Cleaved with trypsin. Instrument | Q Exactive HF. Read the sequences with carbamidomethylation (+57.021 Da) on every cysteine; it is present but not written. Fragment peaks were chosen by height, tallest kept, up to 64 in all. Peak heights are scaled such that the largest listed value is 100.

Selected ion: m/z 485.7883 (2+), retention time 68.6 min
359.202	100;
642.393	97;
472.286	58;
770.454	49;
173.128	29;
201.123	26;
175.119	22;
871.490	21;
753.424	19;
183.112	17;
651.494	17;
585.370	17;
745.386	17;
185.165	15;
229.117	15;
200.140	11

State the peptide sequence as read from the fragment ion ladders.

Neutral precursor mass: 969.562 Da, from m/z 485.7883 at charge 2+.

Starting from water plus a proton (19.018), the y series reads from the C-terminus:
y1 175.119: +156.101 = R
y3 359.202: +184.083 = maybe P + S; order not shown
y4 472.286: +113.084 = L/I
y5 585.370: +113.084 = L/I
y6 642.393: +57.023 = G
y7 770.454: +128.061 = Q
y8 871.490: +101.036 = T
Beyond the last y ion, up to the whole peptide (MH+): 99.08 = V

Reading, N- to C-terminus: VTQGLL[184.083]R (unresolved stretches are given as masses). L is written for L/I.

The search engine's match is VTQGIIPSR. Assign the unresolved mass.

PS weighs 184.085, for the gap of 184.083.
Peptide mass: 969.561 Da (calculated).

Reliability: confident
What each peak is: 175.119 is y1, 359.202 is y3, 472.286 is y4, 585.370 is y5, 642.393 is y6, 770.454 is y7, 871.490 is y8, 201.123 is b2, 753.424 is y7-17, 183.112 is b2-18, 173.128 is a2